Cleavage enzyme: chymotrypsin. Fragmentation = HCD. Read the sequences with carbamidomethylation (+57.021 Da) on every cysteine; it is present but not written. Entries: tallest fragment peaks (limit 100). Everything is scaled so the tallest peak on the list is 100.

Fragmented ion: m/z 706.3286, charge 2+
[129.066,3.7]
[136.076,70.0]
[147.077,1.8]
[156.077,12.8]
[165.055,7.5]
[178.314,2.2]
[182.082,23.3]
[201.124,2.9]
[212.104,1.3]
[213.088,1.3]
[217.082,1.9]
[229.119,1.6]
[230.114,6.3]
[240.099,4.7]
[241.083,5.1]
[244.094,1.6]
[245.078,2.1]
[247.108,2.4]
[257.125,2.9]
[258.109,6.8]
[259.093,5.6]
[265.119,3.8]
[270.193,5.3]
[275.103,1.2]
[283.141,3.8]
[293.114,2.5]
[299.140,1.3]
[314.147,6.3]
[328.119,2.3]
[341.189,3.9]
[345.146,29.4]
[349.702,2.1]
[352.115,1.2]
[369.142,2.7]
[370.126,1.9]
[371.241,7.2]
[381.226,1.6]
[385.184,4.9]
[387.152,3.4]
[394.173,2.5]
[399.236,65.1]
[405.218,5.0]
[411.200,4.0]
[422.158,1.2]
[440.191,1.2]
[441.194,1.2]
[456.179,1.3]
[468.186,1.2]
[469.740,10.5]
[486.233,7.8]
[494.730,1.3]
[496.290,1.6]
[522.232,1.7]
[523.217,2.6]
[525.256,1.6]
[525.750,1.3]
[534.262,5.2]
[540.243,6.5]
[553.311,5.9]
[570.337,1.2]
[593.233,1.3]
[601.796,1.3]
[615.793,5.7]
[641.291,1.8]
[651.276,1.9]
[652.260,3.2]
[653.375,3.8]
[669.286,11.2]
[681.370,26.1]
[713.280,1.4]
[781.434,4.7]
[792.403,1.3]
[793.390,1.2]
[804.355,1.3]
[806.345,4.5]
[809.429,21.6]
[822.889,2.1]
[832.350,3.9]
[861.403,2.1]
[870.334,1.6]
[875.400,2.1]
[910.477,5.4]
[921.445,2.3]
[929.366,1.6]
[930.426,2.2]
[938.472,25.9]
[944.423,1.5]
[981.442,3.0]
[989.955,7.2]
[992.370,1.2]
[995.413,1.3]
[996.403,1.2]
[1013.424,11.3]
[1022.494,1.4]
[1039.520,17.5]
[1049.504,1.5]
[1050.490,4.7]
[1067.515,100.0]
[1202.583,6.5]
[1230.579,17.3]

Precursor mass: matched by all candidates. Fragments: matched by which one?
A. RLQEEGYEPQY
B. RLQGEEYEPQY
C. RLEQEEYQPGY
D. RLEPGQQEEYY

D
Matching b and y ions: 4 for A, 4 for B, 6 for C and 17 for D.

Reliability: 0.99
Peak identities: y1 +Y (182.082), y2 +Y (345.146), y8 (1013.424), b2 +RL (270.193), b3 +E (399.236), b4 +P (496.290), b5 +G (553.311), b6 +Q (681.370), b6^2 (341.189), b7 +Q (809.429), b7^2 (405.218), b8 +E (938.472), b8^2 (469.740), b9 +E (1067.515), b9^2 (534.262), b10 +Y (1230.579), b10^2 (615.793), y3-H2O (456.179), y5-H2O (713.280), y8-H2O (995.413), y8-NH3 (996.403), b3-H2O (381.226), b7-NH3 (792.403), b8-NH3 (921.445), b9-H2O (1049.504), b9-NH3 (1050.490), b9-H2O^2 (525.256), b9-NH3^2 (525.750), a3 (371.241), a6 (653.375), a7 (781.434), a8 (910.477), a9 (1039.520), a10 (1202.583), internal-QE-CO (230.114), internal-QE-H2O (240.099), internal-EE-H2O (241.083), internal-QQ (257.125), internal-QE (258.109), internal-EE (259.093), internal-EY-CO (265.119), internal-EY-H2O (275.103), internal-PGQ (283.141), internal-EY (293.114), internal-GQQ (314.147), internal-QEE-H2O (369.142), internal-QEE (387.152), internal-PGQQ (411.200), internal-EEY (422.158), internal-PGQQE (540.243), internal-PGQQEE (669.286), imm(Y) (136.076)